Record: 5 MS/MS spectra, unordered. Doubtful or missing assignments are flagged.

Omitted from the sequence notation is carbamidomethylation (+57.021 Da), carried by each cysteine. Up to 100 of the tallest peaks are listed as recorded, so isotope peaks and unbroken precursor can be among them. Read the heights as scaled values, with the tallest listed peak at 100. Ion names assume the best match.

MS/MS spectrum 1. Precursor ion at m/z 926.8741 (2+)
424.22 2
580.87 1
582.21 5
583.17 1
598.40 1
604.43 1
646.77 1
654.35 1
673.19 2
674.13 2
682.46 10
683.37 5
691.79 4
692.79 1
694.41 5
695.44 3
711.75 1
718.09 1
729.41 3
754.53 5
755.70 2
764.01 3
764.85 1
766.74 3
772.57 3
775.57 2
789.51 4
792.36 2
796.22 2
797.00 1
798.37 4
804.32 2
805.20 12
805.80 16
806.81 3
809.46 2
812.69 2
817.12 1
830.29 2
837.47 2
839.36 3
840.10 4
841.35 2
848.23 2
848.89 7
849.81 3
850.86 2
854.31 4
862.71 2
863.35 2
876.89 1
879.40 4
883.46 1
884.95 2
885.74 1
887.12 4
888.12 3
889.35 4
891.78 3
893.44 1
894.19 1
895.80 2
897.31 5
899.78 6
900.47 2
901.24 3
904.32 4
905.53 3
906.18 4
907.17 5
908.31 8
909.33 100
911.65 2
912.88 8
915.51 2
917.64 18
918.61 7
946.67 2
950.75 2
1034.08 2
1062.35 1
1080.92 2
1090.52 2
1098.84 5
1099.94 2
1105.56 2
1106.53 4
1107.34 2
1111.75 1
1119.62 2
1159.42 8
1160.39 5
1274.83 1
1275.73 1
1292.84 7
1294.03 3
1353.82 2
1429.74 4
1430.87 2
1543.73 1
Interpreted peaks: precursor-H2O 2+ at 917.64, b9 at 1159.42, y6 at 694.41, y12 2+ at 754.53, b9 isotope at 1160.39, y9 at 1106.53, b12 at 1429.74, a7 at 879.40, b7-H2O at 889.35, b6-H2O at 729.41, y6 isotope at 695.44, y9 isotope at 1107.34, y7 at 809.46, b12 isotope at 1430.87
What it could be:
1. (-nh3)-CDSSKWCHDNGVNYK: confident
Elemental formula: C77H109N23O27S2
Backbone bonds with an ion: 5 of 14
Species: Mus musculus
Precursor neutral mass: 1851.734 Da
Residues the ladder does not order: C1-S3, S4-W6, C7-H8, N10-V12, N13-K15

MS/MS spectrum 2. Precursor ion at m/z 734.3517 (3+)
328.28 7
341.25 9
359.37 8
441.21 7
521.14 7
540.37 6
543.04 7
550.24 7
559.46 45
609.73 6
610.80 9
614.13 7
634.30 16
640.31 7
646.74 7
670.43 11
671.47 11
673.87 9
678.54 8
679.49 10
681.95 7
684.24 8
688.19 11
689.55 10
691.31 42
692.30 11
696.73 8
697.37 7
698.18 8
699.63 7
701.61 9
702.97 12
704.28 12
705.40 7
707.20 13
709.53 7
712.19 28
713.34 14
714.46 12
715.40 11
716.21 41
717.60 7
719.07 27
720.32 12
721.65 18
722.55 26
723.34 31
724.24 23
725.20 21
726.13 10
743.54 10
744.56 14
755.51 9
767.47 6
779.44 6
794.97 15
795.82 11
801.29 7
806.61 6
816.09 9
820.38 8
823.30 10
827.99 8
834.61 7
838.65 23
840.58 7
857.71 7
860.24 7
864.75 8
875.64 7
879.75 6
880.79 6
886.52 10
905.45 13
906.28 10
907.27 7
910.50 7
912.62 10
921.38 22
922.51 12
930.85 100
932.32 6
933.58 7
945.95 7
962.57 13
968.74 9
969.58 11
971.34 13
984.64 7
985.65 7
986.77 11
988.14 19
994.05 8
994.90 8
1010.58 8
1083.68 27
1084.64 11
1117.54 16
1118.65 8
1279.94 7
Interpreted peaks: y17 2+ at 930.85, y10 2+ at 559.46, y6 at 691.31, b11 at 1083.68, y15 2+ at 838.65, y8 at 921.38, y10 at 1117.54, y5 at 634.30, y14 2+ at 794.97, y8 isotope at 922.51, b11 isotope at 1084.64, y6 isotope at 692.30, b18-H2O 2+ at 912.62, b4 at 341.25, b15 2+ at 755.51, y7 at 820.38, y3 at 359.37, y10 isotope at 1118.65, b14-H2O 2+ at 681.95, b8 at 709.53, b10 at 984.64
What it could be:
1. GSPVPSSPFQVPVTEGCDPSR via the M+1 peak: confident
Elemental formula: C94H146N26O33S
Backbone bonds with an ion: 11 of 20
Species: Mus musculus
Precursor neutral mass: 2200.033 Da (M+1 peak)
Residues the ladder does not order: G1-V4, P5-S6, F9-Q10, P12-V13, C17-D18, P19-R21

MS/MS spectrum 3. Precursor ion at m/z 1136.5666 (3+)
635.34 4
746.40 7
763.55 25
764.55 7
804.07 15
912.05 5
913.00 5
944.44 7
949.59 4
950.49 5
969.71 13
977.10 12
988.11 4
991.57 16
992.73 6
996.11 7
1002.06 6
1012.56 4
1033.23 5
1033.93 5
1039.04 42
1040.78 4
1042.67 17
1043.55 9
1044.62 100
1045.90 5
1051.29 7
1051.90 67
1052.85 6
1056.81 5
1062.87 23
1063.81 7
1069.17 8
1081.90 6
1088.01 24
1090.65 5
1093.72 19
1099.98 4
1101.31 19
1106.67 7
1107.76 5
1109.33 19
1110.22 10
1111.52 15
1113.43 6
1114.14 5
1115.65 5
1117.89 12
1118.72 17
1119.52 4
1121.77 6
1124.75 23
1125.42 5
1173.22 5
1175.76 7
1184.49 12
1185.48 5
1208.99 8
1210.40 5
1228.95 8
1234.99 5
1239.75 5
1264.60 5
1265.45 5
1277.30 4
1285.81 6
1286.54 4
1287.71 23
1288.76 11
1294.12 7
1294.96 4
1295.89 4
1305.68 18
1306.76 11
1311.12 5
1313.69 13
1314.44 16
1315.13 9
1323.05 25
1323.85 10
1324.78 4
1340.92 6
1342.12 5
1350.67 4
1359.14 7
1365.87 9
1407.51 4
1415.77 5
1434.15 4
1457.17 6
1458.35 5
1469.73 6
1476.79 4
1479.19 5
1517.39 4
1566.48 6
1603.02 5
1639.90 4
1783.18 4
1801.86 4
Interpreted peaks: y27 3+ or b9-H2O at 1044.62, y18 2+ at 1051.90, y6 at 763.55, b23 2+ at 1323.05, b11-H2O at 1287.71, y19 2+ at 1109.33, b11 at 1305.68, y18-H2O 2+ at 1042.67, y8 at 991.57, y13 2+ at 804.07, b23-H2O 2+ at 1313.69, b11 isotope at 1306.76, b11-H2O isotope at 1288.76, y11 at 1365.87, b21 2+ at 1208.99, y9 at 1106.67, y6 isotope at 764.55, y8 isotope at 992.73, y20 2+ at 1173.22, y9 isotope at 1107.76, y26 2+ at 1517.39, y5 at 635.34
What it could be:
1. EFPGFLENQKDPLAVDKIMKDLDQCRDGK via the M+1 peak: fairly confident
2. EFPGFLEN(deam)QKDPLAVDKIMKDLDQCRDGK: doubtful
Elemental formula: C148H236N40O48S2
Backbone bonds with an ion: 10 of 28
Species: Mus musculus
Precursor neutral mass: 3406.678 Da (M+1 peak)
Residues the ladder does not order: E1-P3, G4-Q9, P12-D16, K17-I18, M19-K20, L22-D23, C25-K29

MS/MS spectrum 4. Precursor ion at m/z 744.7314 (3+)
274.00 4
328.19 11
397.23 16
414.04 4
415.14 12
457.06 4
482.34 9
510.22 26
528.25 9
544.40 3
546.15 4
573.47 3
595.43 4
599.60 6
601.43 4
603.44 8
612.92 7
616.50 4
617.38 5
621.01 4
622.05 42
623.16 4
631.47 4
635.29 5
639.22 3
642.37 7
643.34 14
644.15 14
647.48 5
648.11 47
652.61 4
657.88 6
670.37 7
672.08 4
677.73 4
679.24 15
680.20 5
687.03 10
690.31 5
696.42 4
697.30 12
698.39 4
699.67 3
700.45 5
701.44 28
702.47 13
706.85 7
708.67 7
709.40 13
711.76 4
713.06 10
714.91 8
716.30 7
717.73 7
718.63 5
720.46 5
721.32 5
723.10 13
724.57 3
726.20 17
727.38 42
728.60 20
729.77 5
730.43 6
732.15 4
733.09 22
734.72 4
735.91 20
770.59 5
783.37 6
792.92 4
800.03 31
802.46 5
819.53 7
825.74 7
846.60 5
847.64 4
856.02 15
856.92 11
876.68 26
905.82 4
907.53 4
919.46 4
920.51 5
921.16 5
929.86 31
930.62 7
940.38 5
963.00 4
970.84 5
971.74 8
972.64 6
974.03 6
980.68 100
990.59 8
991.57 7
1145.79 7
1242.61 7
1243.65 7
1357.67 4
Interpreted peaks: y12 2+ at 622.05, y17 2+ at 929.86, b7 at 876.68, y13 2+ at 679.24, y16 2+ at 856.02, y12 3+ or y4-H2O at 415.14, y6 at 603.44, b8 at 990.59, y12 at 1242.61, y12 isotope at 1243.65, b6-H2O at 730.43, b5 at 635.29, y9 at 919.46, b2 at 274.00, y11 2+ at 573.47
What it could be:
1. LCTFILKNPPENSDIGTGKK: confident
Elemental formula: C98H162N26O31S
Backbone bonds with an ion: 9 of 19
Species: Mus musculus
Precursor neutral mass: 2231.172 Da
Residues the ladder does not order: L1-C2, L6-K7, P10-E11, N12-D14, I15-K20

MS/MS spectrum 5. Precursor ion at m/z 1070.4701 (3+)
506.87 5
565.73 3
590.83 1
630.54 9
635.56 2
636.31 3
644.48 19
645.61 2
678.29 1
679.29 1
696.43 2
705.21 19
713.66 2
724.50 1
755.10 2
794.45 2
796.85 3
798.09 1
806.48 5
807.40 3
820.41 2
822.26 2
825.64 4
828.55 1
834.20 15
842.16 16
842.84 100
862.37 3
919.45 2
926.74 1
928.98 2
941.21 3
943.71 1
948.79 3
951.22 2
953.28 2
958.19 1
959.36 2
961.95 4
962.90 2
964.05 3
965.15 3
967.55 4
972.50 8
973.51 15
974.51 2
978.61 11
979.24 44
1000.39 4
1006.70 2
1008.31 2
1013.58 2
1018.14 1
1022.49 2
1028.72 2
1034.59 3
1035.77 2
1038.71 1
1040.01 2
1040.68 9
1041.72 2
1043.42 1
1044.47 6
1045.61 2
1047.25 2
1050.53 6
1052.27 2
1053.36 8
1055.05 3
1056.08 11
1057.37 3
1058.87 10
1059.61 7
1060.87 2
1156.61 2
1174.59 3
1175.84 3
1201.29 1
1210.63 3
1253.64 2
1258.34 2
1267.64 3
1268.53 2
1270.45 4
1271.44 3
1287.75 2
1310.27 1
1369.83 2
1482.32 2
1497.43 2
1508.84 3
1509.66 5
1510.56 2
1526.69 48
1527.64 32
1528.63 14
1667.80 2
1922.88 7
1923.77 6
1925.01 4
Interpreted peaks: none made
What it could be: not identified
Precursor neutral mass: 3208.388 Da

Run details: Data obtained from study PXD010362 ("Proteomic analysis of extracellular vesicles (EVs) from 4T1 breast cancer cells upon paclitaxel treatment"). The material is from Mus musculus. MS instrument: LTQ Orbitrap Elite. MS2 resolution: low (0.5 m/z tolerance).